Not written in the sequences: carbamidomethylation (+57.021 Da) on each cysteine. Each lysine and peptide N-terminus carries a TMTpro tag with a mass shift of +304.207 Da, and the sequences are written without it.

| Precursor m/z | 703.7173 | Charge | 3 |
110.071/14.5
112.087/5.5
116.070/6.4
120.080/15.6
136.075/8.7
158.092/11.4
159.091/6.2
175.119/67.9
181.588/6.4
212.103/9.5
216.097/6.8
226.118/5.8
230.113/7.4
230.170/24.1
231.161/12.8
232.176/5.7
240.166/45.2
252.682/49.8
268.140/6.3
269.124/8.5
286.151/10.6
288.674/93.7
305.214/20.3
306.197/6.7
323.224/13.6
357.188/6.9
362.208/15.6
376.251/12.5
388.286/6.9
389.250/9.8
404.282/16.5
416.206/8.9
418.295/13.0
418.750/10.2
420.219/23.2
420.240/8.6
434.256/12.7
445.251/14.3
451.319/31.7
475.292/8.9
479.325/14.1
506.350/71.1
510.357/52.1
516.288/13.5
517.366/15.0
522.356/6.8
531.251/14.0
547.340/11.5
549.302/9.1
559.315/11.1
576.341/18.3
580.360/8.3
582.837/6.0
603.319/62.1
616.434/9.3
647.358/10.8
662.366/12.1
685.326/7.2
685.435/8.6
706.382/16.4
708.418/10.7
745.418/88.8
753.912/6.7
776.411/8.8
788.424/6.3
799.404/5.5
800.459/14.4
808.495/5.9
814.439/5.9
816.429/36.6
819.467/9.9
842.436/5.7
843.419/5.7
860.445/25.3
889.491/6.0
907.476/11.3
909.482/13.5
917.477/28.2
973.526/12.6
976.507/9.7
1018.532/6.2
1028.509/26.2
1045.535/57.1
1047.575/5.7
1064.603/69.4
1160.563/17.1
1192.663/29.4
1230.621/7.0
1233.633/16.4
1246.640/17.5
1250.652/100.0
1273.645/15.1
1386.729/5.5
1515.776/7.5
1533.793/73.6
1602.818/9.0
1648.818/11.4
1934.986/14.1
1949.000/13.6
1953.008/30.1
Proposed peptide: RN(deam)FILDQTNVSAAAQR
Confidence: confident
Modified residues: deamidation on N2 | Chemical formula: C84[13C]7H150N26[15N]2O29 | Monoisotopic mass: 2108.1299 Da | Mass error: +0.1 ppm | Bonds covered: 12 of 15 | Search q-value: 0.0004 | Source protein: Heterogeneous nuclear ribonucleoprotein U (Hnrnpu, Q8VEK3) | Residues: 551-566 | Protein's organism: Mus musculus | Neutral mass: 2108.130 Da
Annotation:
288.674	b2^2+
1533.793	y14
1064.603	b6
175.119	y1
603.319	y6
1045.535	y10
816.429	y8
1192.663	b7
917.477	y9
1028.509	y10-17
305.214	tag ion
576.341	b2
1160.563	y11
706.382	b3-17
362.208	b3^2+
120.080	imm. F
1273.645	y12
445.251	y4
516.288	y5
231.161	b1^2+
158.092	y1-17
1648.818	y15
559.315	b2-17
647.358	b8^2+
286.151	y2-17
418.750	b4^2+
819.467	b4-17
212.103	int(QT-18)
475.292	b5^2+
1515.776	y14-18
230.113	int(QT)
357.188	y3-17
216.097	int(TN)
753.912	b10^2+
788.424	b11-18^2+
1047.575	b6-17
799.404	y8-17
1386.729	y13
112.087	imm. R-17

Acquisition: organism=Mus musculus. Conditions of this sample: material: chondrocytes; extract: total protein (unenriched); fraction: 03. Digestion of the proteins employed trypsin. Acquisition instrument: Orbitrap Fusion Lumos.